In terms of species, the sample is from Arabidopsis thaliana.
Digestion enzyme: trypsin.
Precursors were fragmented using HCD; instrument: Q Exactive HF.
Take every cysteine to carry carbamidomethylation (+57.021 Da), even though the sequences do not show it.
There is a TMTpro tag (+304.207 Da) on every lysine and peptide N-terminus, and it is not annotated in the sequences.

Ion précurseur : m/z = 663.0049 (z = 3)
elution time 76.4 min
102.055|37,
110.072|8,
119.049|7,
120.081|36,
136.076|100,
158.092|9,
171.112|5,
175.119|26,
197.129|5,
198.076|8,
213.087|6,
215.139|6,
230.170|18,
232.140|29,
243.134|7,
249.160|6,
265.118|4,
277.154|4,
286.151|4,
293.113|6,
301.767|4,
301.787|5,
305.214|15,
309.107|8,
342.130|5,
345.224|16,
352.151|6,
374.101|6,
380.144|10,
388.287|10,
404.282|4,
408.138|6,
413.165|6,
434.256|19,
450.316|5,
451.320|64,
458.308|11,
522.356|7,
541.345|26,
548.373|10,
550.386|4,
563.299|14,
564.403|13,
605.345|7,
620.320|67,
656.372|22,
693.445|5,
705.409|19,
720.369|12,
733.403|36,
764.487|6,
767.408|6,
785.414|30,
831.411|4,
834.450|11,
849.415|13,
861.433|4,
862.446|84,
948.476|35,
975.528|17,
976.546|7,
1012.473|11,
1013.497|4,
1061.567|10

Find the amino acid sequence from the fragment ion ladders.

Precursor m/z 663.0049 at 3+ works out to 1985.993 Da neutral mass.

Take water plus a proton (19.018) as the start and read the y series from the C-terminus:
y1 175.119: +156.101 = R
y2 232.140: +57.021 = G
y3 345.224: +113.084 = L/I
y4 458.308: +113.084 = L/I
y5 605.345: +147.037 = M(+15.99)
y6 720.369: +115.024 = D
y7 849.415: +129.046 = E
y8 1012.473: +163.058 = Y
Delta mass, final y ion to intact peptide (MH+): 974.53 = a gap (residues unknown)

Starting from a proton (1.007), the b series reads from the N-terminus:
b1 434.256: +433.249 = E with the terminal +304.21
b2 563.299: +129.043 = E
b3 620.320: +57.021 = G
b4 733.403: +113.083 = L/I
b5 862.446: +129.043 = E
b6 975.528: +113.082 = L/I

Match = EEGLELYEDM[+15.9949]ILGR, mass (calc.) = 1985.994 Da. The mass differences alone cannot distinguish L from I.

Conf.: very high
Marked peaks:
  102.055 immonium E
  136.076 immonium Y
  158.092 y1-NH3
  171.112 GL internal
  175.119 y1
  215.139 LE-CO internal
  232.140 y2
  243.134 LE internal
  249.160 LY-CO internal
  265.118 YE-CO internal
  277.154 LY internal
  293.113 YE internal
  305.214 tag ion
  345.224 y3
  408.138 YED internal
  434.256 b1
  458.308 y4
  541.345 y5-CH4SO
  563.299 b2
  605.345 y5
  620.320 b3
  656.372 y6-CH4SO
  705.409 a4
  720.369 y6
  733.403 b4
  785.414 y7-CH4SO
  834.450 a5
  849.415 y7
  862.446 b5
  948.476 y8-CH4SO
  975.528 b6
  1012.473 y8
  1061.567 y9-CH4SO